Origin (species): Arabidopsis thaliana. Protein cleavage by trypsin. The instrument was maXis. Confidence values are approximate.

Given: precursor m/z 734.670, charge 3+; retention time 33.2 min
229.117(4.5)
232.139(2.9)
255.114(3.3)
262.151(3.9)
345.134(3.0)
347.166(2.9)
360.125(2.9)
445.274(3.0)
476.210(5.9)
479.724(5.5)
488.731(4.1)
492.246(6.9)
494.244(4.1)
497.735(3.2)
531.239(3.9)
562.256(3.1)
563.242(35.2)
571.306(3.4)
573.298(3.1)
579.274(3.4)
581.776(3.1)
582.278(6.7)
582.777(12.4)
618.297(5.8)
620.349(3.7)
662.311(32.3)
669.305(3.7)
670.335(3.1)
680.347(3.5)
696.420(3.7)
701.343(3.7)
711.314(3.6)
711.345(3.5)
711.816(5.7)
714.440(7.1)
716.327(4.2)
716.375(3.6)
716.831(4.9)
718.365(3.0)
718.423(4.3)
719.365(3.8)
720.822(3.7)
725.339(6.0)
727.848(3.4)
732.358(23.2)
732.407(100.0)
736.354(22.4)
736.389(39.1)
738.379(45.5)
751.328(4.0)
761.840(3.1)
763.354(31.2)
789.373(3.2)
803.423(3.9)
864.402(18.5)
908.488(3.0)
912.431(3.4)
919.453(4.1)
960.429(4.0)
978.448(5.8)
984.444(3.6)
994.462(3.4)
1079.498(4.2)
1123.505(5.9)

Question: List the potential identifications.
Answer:
- SKFESWTQETNTTVSEDGR [99%]

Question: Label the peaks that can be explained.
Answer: 563.24: y5, 662.31: y6, 763.35: y7, 864.40: y8, 492.25: b4, 1123.51: b9, 476.21: y4, 978.45: y9, 711.82: b12-NH3++, 1079.50: y10, 488.73: b8-H2O++, 960.43: y9-H2O, 531.24: y10-H2O++, 711.31: b12-H2O++, 994.46: b8, 579.27: b5, 497.74: b8++, 761.84: b13-H2O++, 562.26: b9++, 232.14: y2, 347.17: y3

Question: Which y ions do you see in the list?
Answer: y2, y3, y4, y5, y6, y7, y8, y9 and y10.

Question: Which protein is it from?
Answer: Villin-4 (VLN4, O65570), residues 339 to 357 (other genes whose proteins hold it: 1).